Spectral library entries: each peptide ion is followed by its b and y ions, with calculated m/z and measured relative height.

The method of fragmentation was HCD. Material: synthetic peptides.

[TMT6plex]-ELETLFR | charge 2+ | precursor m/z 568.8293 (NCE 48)
[
175.119;100 <y1>
322.187;13 <y2>
359.213;58 <b1>
435.271;6 <y3>
472.297;30 <b2>
536.319;13 <y4>
601.339;53 <b3>
665.362;3 <y5>
702.387;26 <b4>
778.446;8 <y6>
815.471;3 <b5>
]

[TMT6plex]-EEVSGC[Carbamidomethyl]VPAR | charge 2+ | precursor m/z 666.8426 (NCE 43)
[
175.119;100 <y1>
246.156;5 <y2>
343.209;56 <y3>
359.213;54 <b1>
442.277;14 <y4>
488.255;75 <b2>
587.324;41 <b3>
602.308;3 <y5>
659.329;13 <y6>
674.356;24 <b4>
731.377;33 <b5>
746.361;24 <y7>
845.430;28 <y8>
891.408;57 <b6>
974.472;24 <y9>
990.476;14 <b7>
]

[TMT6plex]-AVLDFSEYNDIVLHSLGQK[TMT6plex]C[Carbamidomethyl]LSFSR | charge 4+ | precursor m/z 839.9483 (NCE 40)
[
175.119;19 <y1>
262.151;5 <y2>
301.207;17 <b1>
400.276;31 <b2>
496.251;6 <y4>
513.360;27 <b3>
550.298;5 <y12^3>
609.336;4 <y5>
628.387;100 <b4>
656.356;15 <y9^2>
712.898;16 <y10^2>
756.414;51 <y11^2>
769.366;4 <y6>
775.455;41 <b5>
824.943;47 <y12^2>
862.487;35 <b6>
863.476;16 <b19^3>
881.485;31 <y13^2>
931.019;26 <y14^2>
987.561;8 <y15^2>
991.530;73 <b7>
1102.096;5 <y17^2>
1126.624;5 <y7>
1154.593;11 <b8>
1311.704;9 <y9>
1383.663;19 <b10>
1424.788;7 <y10>
1511.820;10 <y11>
]

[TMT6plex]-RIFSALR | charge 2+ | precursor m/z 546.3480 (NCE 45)
[
175.119;100 <y1>
288.203;4 <y2>
359.240;4 <y3>
367.232;10 <b4^2>
386.271;15 <b1>
402.750;7 <b5^2>
446.272;7 <y4>
499.355;1 <b2>
593.341;13 <y5>
646.424;3 <b3>
706.425;20 <y6>
733.456;11 <b4>
804.493;14 <b5>
]

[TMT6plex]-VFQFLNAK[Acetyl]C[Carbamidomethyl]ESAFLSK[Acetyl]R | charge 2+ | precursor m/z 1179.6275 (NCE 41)
[
175.119;39 <y1>
329.239;100 <b1>
345.224;11 <y2>
432.257;12 <y3>
476.307;53 <b2>
545.341;9 <y4>
604.366;77 <b3>
692.409;8 <y5>
751.434;37 <b4>
763.446;8 <y6>
850.478;19 <y7>
864.518;19 <b5>
978.561;18 <b6>
979.521;10 <y8>
1049.598;13 <b7>
1139.551;8 <y9>
1219.704;5 <b8>
1309.657;9 <y10>
1380.694;8 <y11>
1494.737;10 <y12>
1607.821;3 <y13>
]

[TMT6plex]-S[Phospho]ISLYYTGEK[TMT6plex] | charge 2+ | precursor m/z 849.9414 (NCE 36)
[
376.276;100 <y1>
397.169;45 <b1>
505.318;21 <y2>
562.340;77 <y3>
597.285;4 <b3>
663.387;75 <y4>
710.369;2 <b4>
826.451;56 <y5>
873.432;4 <b5>
989.514;33 <y6>
1102.598;10 <y7>
1189.630;17 <y8>
1302.714;5 <y9>
]

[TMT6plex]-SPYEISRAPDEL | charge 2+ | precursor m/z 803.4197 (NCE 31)
[
317.202;58 <b1>
473.224;11 <y4>
531.793;20 <b7^2>
544.261;4 <y5>
567.311;11 <b8^2>
577.318;3 <b3>
645.322;6 <y11^2>
673.351;100 <b10^2>
700.362;3 <y6>
706.361;16 <b4>
737.872;25 <b11^2>
787.394;6 <y7>
819.445;9 <b5>
900.479;10 <y8>
1029.521;10 <y9>
1192.584;3 <y10>
1289.637;41 <y11>
]

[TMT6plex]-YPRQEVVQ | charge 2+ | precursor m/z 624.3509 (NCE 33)
[
147.076;48 <y1>
246.145;26 <y2>
379.711;3 <y6^2>
387.727;6 <b4^2>
393.234;44 <b1>
452.248;50 <b5^2>
501.782;56 <b6^2>
551.316;100 <b7^2>
646.387;3 <b3>
855.468;48 <y7>
903.489;8 <b5>
1002.557;12 <b6>
1101.625;20 <b7>
]